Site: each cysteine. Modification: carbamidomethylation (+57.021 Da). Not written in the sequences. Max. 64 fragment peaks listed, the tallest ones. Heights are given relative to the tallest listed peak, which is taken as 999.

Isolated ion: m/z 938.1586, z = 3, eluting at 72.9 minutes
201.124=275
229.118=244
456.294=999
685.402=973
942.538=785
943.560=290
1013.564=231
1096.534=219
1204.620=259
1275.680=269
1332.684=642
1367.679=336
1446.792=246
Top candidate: VESGARPAGDGVTVAIGFDAGTVTQPLAR
Confidence: fairly confident
Alternatives: n/a
Elemental formula: C121H198N36O41
Monoisotopic mass: 2811.4515 Da
Precursor neutral mass: 2811.454 Da
Order not shown by the fragments: V1-E2, S3-V12, T13-A15, F18-D19, G21-V23, T24-Q25, P26-R29
Fragment ions:
y4: 456.294
y6: 685.402
y9: 942.538
y13: 1332.684
b15: 1367.679
a2: 201.124
y12: 1275.680
b2: 229.118
y10: 1013.564
b12: 1096.534

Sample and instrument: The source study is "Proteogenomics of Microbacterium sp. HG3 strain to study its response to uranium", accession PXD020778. The origin of the sample is Microbacterium sp. Recorded for this sample: strain: HG3. The sample was digested using trypsin. The mass spectrometer used for acquisition was Q Exactive HF.